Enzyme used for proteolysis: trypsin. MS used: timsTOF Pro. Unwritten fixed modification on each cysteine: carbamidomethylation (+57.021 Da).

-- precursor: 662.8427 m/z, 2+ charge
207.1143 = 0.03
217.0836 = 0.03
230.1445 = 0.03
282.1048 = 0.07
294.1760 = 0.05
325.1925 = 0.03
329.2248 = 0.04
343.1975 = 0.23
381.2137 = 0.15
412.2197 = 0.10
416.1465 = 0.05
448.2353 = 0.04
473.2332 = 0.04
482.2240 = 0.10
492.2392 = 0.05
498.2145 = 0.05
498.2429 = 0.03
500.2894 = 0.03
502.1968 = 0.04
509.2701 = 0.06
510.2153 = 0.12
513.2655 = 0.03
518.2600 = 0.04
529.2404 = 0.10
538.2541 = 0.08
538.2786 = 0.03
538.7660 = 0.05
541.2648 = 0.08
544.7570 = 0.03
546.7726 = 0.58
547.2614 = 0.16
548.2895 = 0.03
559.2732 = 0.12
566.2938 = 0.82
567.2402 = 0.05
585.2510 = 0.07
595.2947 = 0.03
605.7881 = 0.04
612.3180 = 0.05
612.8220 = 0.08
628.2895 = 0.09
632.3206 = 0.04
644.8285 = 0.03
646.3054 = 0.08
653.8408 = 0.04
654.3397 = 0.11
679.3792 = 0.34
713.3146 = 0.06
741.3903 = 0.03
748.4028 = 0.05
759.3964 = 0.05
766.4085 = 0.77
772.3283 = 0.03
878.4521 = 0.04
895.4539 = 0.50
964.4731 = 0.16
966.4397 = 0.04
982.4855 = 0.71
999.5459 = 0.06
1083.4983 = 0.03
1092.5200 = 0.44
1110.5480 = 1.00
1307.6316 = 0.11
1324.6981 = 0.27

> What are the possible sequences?
TLQSESLGQSFK
Match probability: 0.99

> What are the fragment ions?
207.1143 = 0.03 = n/a
217.0836 = 0.03 = internal SE
230.1445 = 0.03 = n/a
282.1048 = 0.07 = n/a
294.1760 = 0.05 = n/a
325.1925 = 0.03 = n/a
329.2248 = 0.04 = n/a
343.1975 = 0.23 = b3
381.2137 = 0.15 = y3
412.2197 = 0.10 = b4-H2O
416.1465 = 0.05 = n/a
448.2353 = 0.04 = y8^2+
473.2332 = 0.04 = n/a
482.2240 = 0.10 = n/a
492.2392 = 0.05 = n/a
498.2145 = 0.05 = n/a
498.2429 = 0.03 = n/a
500.2894 = 0.03 = n/a
502.1968 = 0.04 = n/a
509.2701 = 0.06 = y4
510.2153 = 0.12 = n/a
513.2655 = 0.03 = n/a
518.2600 = 0.04 = n/a
529.2404 = 0.10 = n/a
538.2541 = 0.08 = n/a
538.2786 = 0.03 = n/a
538.7660 = 0.05 = n/a
541.2648 = 0.08 = b5-H2O
544.7570 = 0.03 = n/a
546.7726 = 0.58 = y10-H2O^2+
547.2614 = 0.16 = y10-NH3^2+
548.2895 = 0.03 = y5-H2O
559.2732 = 0.12 = b5
566.2938 = 0.82 = y5
567.2402 = 0.05 = n/a
585.2510 = 0.07 = n/a
595.2947 = 0.03 = n/a
605.7881 = 0.04 = n/a
612.3180 = 0.05 = y11^2+
612.8220 = 0.08 = n/a
628.2895 = 0.09 = b6-H2O
632.3206 = 0.04 = n/a
644.8285 = 0.03 = n/a
646.3054 = 0.08 = b6
653.8408 = 0.04 = precursor-H2O^2+
654.3397 = 0.11 = n/a
679.3792 = 0.34 = y6
713.3146 = 0.06 = n/a
741.3903 = 0.03 = n/a
748.4028 = 0.05 = y7-H2O
759.3964 = 0.05 = b7
766.4085 = 0.77 = y7
772.3283 = 0.03 = n/a
878.4521 = 0.04 = n/a
895.4539 = 0.50 = y8
964.4731 = 0.16 = y9-H2O
966.4397 = 0.04 = n/a
982.4855 = 0.71 = y9
999.5459 = 0.06 = n/a
1083.4983 = 0.03 = n/a
1092.5200 = 0.44 = n/a
1110.5480 = 1.00 = y10
1307.6316 = 0.11 = n/a
1324.6981 = 0.27 = n/a